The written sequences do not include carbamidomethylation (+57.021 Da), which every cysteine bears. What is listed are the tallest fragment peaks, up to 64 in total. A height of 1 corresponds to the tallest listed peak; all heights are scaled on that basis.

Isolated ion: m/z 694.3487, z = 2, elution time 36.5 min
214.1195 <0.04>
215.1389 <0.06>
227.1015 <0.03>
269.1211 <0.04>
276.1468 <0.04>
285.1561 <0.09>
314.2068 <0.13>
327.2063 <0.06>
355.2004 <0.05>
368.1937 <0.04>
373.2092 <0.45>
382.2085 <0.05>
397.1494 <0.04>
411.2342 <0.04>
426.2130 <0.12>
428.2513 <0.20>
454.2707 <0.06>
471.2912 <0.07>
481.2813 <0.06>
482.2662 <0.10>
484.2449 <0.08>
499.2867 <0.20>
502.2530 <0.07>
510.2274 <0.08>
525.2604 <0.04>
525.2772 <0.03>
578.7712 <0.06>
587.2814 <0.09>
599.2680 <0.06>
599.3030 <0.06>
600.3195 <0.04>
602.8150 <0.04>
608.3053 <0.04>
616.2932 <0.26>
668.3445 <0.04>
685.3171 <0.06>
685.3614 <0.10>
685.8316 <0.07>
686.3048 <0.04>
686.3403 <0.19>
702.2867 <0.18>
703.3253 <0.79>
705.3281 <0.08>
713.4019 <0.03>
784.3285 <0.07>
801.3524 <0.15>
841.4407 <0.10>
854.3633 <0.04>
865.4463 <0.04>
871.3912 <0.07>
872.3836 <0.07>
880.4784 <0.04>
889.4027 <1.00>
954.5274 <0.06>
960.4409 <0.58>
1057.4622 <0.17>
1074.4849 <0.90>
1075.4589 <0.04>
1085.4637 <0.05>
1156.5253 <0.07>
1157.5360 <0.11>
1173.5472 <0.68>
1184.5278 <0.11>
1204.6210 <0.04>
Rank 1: TIVNAWSNEPEK (99%)
Calculated monoisotopic mass: 1386.6779 Da; Mass error: +3.5 ppm; Intensity explained: 76%; Observed mass: 1386.683 Da; Residues the ladder does not order: T1-I2, P10-K12
Matched peaks:
  214.1195 int VN
  215.1389 b2
  227.1015 int EP
  285.1561 int VNA
  314.2068 b3
  355.2004 y3-H2O
  373.2092 y3
  428.2513 b4
  471.2912 a5
  481.2813 b5-H2O
  482.2662 b5-NH3
  484.2449 y4-H2O
  499.2867 b5
  502.2530 y4
  578.7712 y10-NH3 2+
  587.2814 y10 2+
  599.2680 y5-NH3
  616.2932 y5
  668.3445 b6-NH3
  685.3171 y6-H2O
  685.3614 b6
  685.8316 precursor-NH3 2+
  686.3048 y6-NH3
  703.3253 y6
  871.3912 y7-H2O
  872.3836 y7-NH3
  889.4027 y7
  960.4409 y8
  1057.4622 y9-NH3
  1074.4849 y9
  1156.5253 y10-NH3
  1173.5472 y10

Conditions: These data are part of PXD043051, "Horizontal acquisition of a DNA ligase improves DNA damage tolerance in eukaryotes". Organism of origin: Adineta vaga. Sample details: material: whole animal soluble protein extract. Digestion protease: trypsin. Recorded on timsTOF Pro.